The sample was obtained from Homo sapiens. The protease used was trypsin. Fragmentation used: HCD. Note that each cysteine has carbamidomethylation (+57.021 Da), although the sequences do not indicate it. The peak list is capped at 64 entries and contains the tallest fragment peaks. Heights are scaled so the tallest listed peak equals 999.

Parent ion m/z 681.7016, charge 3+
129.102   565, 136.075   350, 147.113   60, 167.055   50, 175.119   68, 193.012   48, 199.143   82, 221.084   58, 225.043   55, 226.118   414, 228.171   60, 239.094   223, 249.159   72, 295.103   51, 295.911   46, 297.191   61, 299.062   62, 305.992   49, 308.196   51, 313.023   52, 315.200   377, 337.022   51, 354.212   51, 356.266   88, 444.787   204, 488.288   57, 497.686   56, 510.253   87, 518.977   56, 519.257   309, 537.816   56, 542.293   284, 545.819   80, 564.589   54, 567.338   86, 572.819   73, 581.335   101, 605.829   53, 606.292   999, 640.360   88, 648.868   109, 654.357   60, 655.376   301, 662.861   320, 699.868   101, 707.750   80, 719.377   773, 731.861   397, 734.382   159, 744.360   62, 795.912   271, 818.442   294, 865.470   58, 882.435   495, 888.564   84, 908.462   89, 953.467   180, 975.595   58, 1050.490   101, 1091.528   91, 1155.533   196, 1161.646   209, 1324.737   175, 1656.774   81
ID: KVKPQPPLSDAYLSGM(+15.99)PAK (prob. 0.99)
Theoretical neutral mass: 2042.0870 Da
Bonds covered: 12 of 18
Organism: Homo sapiens
Residues whose order the peaks leave open: K1-V2, P4-Q5, P6-L8, G15-M16, P17-A18
Fragment ions:
ion	m/z
y_1	147.113
y_3	315.200
y_5	519.257
y_6	606.292
y_7	719.377
y_8	882.435
y_9	953.467
y_11	1155.533
y_14(2+)	731.861
y_17(2+)	908.462
b_2	228.171
b_3	356.266
b_8	888.564
b_8(2+)	444.787
b_9	975.595
b_10(2+)	545.819
b_11	1161.646
b_11(2+)	581.335
b_12	1324.737
b_12(2+)	662.861
y_1-H2O	129.102
y_3-H2O	297.191
y_6-CH4SO	542.293
y_7-CH4SO	655.376
y_8-CH4SO	818.442
y_10-H2O	1050.490
y_11-CH4SO	1091.528
y_14-CH4SO(2+)	699.868
b_11-NH3(2+)	572.819
b_12-NH3(2+)	654.357
int(PQ)	226.118
int(PPL)	308.196
int(KPQ)	354.212
int(PPLSD)	510.253
imm Y	136.075